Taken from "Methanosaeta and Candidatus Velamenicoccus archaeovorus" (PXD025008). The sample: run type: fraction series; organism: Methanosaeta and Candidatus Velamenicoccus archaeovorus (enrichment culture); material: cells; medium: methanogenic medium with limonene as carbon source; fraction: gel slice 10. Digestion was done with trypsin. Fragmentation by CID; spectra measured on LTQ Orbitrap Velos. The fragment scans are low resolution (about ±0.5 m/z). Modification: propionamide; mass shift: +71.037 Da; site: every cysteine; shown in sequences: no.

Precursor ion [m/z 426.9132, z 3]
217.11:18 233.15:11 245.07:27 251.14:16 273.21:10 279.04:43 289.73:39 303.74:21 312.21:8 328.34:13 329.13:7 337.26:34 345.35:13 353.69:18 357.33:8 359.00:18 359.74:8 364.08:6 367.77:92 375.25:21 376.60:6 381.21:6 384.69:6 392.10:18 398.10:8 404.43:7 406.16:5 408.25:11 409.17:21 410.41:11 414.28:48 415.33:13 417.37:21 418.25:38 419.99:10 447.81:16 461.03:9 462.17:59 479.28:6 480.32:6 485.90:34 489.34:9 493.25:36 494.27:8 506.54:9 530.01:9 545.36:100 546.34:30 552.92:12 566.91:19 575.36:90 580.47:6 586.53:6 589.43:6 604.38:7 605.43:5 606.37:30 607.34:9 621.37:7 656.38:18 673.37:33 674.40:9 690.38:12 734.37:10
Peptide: IHEIIQMGPIK (99%)
PTMs: none
Molecular formula: C58H99N15O15S
Monoisotopic mass: 1277.7166 Da
Error: +0.9 ppm
Explained intensity: 48%
Peak identities: 357.33 = y3, 414.28 = y4, 545.36 = y5, 273.21 = y5++, 673.37 = y6, 337.26 = y6++, 251.14 = b2, 493.25 = b4, 606.37 = b5, 303.74 = b5++, 734.37 = b6, 367.77 = b6++, 462.17 = b8++, 566.91 = b10++, 656.38 = y6-NH3, 233.15 = b2-H2O, 415.33 = y4 isotope, 494.27 = b4 isotope, 546.34 = y5 isotope, 607.34 = b5 isotope, 674.40 = y6 isotope